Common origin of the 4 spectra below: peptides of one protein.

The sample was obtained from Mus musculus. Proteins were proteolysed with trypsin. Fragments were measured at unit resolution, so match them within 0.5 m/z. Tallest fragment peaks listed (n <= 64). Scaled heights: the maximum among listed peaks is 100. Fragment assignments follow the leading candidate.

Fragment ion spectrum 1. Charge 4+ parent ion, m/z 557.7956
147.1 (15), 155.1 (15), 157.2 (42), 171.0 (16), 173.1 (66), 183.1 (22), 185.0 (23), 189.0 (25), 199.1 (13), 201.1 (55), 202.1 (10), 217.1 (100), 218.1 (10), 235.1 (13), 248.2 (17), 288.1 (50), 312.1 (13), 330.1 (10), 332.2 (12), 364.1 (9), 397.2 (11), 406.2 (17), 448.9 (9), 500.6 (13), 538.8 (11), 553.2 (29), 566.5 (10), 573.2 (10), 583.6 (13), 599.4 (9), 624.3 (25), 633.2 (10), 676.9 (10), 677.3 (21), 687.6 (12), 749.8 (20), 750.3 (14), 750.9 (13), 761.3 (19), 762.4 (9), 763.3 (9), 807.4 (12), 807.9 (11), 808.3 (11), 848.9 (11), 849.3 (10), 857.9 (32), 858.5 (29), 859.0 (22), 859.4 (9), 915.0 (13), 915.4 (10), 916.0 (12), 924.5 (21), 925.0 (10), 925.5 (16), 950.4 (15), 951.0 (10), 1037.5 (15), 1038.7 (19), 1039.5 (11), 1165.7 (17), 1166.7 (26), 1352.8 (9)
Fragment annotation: 147.1 y1; 248.2 y2; 406.2 y4; 553.2 y5; 624.3 y6; 761.3 y7; 924.5 y8; 1037.5 y9; 1165.7 y10; 583.6 y10^2+; 749.8 y13^2+; 500.6 y13^3+; 807.4 y14^2+; 857.9 y15^2+; 201.1 b2; 330.1 b3; 848.9 y15-H2O^2+; 183.1 b2-H2O; 312.1 b3-H2O; 173.1 a2; 762.4 y7 isotope
Peptide call: LSEALTDFSVKLYHAFSATK
Match probability: 99%
Other contenders: none in contention

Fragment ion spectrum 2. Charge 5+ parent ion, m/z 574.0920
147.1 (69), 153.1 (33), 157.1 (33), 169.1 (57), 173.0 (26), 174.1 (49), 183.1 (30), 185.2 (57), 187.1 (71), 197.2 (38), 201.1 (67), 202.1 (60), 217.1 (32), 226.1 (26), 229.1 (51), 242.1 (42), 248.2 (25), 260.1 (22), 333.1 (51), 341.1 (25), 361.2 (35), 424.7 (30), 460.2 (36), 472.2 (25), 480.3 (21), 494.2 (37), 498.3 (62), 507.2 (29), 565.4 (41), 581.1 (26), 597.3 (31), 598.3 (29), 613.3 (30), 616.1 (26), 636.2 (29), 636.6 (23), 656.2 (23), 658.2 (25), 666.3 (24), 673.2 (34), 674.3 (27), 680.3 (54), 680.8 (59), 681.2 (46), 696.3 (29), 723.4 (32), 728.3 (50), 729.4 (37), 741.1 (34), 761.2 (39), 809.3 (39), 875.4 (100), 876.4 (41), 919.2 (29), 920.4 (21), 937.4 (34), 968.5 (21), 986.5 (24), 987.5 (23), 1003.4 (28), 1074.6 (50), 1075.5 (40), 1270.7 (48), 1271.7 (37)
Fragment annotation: 147.1 y1; 260.1 y2; 361.2 y3; 498.3 y4; 613.3 y5; 728.3 y6; 875.4 y7; 1003.4 y8; 1074.6 y9; 1270.7 y11; 656.2 y17^3+; 333.1 b3; 673.2 b6; 565.4 b15^3+; 480.3 y4-H2O; 986.5 y8-NH3; 174.1 a2; 876.4 y7 isotope; 1075.5 y9 isotope; 1271.7 y11 isotope
Peptide call: NSMIKVPMMSSVKYPVAQFDDHTLK
Match probability: 99%
Other contenders: none in contention

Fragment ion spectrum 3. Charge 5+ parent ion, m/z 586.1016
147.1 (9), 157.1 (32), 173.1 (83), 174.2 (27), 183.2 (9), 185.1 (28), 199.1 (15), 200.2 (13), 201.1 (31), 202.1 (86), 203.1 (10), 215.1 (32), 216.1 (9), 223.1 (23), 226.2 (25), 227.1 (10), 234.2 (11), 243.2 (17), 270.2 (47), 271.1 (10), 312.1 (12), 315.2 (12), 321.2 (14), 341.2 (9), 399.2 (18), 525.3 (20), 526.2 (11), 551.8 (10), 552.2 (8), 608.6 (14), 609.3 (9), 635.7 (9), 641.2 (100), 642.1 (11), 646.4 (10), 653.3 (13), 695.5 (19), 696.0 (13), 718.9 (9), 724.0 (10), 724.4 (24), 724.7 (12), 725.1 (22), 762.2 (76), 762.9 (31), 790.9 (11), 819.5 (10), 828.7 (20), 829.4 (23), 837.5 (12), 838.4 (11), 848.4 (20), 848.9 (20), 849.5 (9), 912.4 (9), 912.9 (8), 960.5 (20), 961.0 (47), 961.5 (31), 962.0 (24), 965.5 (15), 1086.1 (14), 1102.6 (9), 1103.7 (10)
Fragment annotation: 147.1 y1; 234.2 y2; 321.2 y3; 525.3 y5; 653.3 y6; 837.5 y8; 965.5 y9; 1102.6 y10; 790.9 y14^2+; 848.4 y15^2+; 960.5 y17^2+; 724.4 y19^3+; 762.2 y20^3+; 828.7 y22^3+; 202.1 b2; 315.2 b3; 912.9 b16^2+; 819.5 y8-H2O; 185.1 b2-NH3
Peptide call: SNLESILSYPKDFAC(cam)VHQALKGFSSK
Match probability: 99%
Other contenders: none in contention

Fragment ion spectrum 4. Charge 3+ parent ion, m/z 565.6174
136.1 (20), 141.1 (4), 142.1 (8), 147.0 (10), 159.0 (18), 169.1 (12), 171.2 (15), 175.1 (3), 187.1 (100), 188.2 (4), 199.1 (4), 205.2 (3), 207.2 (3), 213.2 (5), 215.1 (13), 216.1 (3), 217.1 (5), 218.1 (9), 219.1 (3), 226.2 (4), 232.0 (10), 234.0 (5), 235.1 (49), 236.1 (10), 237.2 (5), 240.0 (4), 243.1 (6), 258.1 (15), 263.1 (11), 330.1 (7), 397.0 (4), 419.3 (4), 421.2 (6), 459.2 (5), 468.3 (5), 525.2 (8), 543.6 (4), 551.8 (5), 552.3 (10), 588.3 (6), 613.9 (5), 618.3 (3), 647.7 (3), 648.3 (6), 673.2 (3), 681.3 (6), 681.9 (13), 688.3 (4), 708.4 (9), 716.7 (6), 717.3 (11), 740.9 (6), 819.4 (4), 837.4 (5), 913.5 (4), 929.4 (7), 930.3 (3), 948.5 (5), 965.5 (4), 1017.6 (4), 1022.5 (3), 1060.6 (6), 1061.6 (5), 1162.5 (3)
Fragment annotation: 147.0 y1; 234.0 y2; 468.3 y4; 525.2 y5; 837.4 y8; 419.3 y8^2+; 965.5 y9; 552.3 y10^2+; 681.3 y12^2+; 717.3 y13^2+; 263.1 b2; 929.4 b8; 217.1 y2-NH3; 235.1 a2; 708.4 y13-NH3^2+ or y13-H2O^2+; 930.3 b8 isotope
Peptide call: DFAC(cam)VHQALKGFSSK
Match probability: 99%
Other contenders: none in contention

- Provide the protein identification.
  Plasma protease C1 inhibitor (Serping1, P97290).

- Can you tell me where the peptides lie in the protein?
  LSEALTDFSVKLYHAFSATK (147-166), SNLESILSYPKDFACVHQALKGFSSK (196-221), DFACVHQALKGFSSK (207-221), NSMIKVPMMSSVKYPVAQFDDHTLK (321-345).

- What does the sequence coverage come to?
  Covered: 71 of 504 residues = 14%.